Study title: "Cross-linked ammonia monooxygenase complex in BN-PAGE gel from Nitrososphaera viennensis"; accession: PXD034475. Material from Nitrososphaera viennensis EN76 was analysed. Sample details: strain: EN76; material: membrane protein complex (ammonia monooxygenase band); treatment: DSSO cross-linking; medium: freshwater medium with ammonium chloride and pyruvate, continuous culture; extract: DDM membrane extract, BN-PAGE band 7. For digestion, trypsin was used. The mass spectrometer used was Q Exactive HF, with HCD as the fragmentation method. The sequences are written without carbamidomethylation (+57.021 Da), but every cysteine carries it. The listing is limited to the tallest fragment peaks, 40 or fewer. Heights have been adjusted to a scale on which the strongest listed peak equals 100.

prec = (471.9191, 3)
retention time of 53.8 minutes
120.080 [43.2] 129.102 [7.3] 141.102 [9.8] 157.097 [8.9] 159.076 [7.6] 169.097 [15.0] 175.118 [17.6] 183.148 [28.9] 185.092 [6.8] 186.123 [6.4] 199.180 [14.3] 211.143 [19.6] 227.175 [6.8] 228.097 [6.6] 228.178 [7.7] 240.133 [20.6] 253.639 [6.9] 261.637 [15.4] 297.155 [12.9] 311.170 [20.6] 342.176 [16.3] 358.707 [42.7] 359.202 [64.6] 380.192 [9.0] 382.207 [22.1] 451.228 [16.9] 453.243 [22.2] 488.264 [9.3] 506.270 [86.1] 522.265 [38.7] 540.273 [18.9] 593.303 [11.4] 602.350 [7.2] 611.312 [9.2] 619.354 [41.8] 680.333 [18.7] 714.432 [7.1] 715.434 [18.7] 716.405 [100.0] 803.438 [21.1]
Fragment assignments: {"175.118": "y1 +R", "359.202": "y3 +PS", "506.270": "y4 +F", "253.639": "y4^2", "619.354": "y5 +L", "716.405": "y6 +P", "358.707": "y6^2", "803.438": "y7 +S", "169.097": "b2 +PA", "240.133": "b3 +A", "311.170": "b4 +A", "382.207": "b5 +A", "453.243": "b6 +A", "540.273": "b7 +S", "611.312": "b8 +A", "342.176": "y3-NH3", "488.264": "y4-H2O", "522.265": "b7-H2O", "593.303": "b8-H2O", "680.333": "b9-H2O", "141.102": "a2", "157.097": "internal-SP-CO", "159.076": "internal-AS", "183.148": "internal-PL-CO", "185.092": "internal-SP", "211.143": "internal-PL", "120.080": "immonium F"}
Best match: PAAAAASASPLFPSR (99%)
Mods: none
Formula: C63H100N18O19
Precursor mass error: -4.1 ppm
Matched intensity: 84%
Order taken from the database: P1-A2, P13-S14